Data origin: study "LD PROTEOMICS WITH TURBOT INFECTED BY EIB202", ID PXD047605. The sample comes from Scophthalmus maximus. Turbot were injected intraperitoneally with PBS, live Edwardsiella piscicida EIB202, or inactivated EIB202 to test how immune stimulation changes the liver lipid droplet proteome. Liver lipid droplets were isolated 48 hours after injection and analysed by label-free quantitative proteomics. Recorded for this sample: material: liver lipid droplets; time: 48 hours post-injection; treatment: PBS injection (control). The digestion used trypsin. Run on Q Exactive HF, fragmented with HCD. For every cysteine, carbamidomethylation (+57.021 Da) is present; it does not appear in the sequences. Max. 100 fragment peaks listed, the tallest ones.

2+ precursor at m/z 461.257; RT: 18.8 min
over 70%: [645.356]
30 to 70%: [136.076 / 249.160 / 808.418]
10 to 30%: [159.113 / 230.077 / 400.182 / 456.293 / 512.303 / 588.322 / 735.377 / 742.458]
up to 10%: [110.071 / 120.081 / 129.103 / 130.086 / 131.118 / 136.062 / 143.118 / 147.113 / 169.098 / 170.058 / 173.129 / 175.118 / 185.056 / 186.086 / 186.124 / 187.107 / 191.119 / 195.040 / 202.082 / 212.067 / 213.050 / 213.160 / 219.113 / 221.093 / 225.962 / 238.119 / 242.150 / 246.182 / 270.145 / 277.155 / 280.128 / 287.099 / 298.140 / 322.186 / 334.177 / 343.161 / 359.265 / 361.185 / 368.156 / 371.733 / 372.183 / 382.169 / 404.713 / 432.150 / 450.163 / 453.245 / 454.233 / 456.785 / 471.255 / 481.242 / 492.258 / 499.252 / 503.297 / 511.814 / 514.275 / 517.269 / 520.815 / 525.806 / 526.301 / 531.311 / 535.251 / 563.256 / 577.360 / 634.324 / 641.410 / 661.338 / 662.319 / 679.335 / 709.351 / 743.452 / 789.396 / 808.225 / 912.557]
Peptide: LYGGGDLVK
Assignment confidence: 99%
Formula: C42H68N10O13
Calculated mass: 920.4967 Da
Intensity explained: 55%
Backbone bonds with an ion: 7 of 8
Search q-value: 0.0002
Neutral mass: 920.499 Da
Residues whose order the peaks leave open: G5-D6
What each peak is: 129.103 y1-H2O+, 130.086 y1-NH3+, 136.076 immonium Y, 147.113 y1+, 213.160 int(LV), 221.093 int(YG), 230.077 int(GGD), 246.182 y2+, 249.160 a2+, 277.155 b2+, 287.099 int(GGGD), 334.177 b3+, 343.161 int(GGDL), 359.265 y3+, 404.713 y8++, 531.311 y5+, 645.356 y7+, 808.418 y8+